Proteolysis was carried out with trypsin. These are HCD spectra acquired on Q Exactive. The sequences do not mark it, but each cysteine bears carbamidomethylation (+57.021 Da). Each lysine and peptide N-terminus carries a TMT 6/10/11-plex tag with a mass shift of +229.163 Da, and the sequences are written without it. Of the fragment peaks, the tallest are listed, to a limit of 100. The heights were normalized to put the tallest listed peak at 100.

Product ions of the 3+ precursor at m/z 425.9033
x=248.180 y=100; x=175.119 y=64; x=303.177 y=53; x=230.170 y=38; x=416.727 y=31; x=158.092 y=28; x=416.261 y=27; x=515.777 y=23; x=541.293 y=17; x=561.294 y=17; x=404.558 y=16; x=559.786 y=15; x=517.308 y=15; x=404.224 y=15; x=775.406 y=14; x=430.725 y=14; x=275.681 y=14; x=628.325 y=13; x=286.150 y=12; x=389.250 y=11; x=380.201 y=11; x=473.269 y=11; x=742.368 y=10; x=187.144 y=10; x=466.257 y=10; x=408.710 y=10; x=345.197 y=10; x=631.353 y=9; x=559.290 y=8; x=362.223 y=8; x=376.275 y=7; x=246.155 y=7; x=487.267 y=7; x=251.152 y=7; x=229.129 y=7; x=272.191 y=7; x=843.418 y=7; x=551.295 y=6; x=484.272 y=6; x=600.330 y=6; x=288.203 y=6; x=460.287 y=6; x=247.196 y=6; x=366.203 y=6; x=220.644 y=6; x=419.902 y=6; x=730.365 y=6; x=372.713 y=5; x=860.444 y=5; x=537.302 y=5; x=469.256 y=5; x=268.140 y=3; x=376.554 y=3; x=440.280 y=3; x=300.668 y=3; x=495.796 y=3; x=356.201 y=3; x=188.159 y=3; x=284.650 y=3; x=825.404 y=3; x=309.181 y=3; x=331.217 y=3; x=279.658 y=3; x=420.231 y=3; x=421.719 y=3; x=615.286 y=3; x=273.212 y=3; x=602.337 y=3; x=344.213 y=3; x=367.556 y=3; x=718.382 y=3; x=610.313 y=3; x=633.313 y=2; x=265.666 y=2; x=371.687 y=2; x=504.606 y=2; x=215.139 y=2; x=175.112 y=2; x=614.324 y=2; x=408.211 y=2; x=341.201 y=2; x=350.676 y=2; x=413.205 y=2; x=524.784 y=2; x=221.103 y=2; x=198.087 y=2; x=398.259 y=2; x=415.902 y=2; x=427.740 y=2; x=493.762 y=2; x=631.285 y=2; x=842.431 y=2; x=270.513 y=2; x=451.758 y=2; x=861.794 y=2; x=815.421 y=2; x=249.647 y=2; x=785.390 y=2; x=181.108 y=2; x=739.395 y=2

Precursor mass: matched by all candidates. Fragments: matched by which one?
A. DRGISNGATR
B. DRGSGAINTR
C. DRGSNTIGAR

C, sequence DRGSNTIGAR. b and y ions matched in the spectrum: 8 for A, 8 for B and 17 for C.

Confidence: confident, 99%
Peak assignments: y1-NH3 (158.092), y1 (175.119), TI-CO internal (187.144), TI internal (215.139), y2-NH3 (229.129), whole tag (230.170), y2 (246.155), b2^2+ (251.152), y3-NH3 (286.150), y3 (303.177), b1 (345.197), b5-NH3^2+ (371.687), b5^2+ (380.201), y4 (416.261), precursor-H2O^3+ (419.902), precursor-NH3^3+ (420.231), b6-H2O^2+ (421.719), b6^2+ (430.725), y9^2+ (466.257), b2-NH3 (484.272), b7^2+ (487.267), b8^2+ (515.777), y5 (517.308), b3-NH3 (541.293), b9^2+ (551.295), y6-NH3 (614.324), b4-NH3 (628.325), y6 (631.353), y7 (718.382), b5-NH3 (742.368), y8 (775.406), b6-H2O (842.431), b6-NH3 (843.418), b6 (860.444)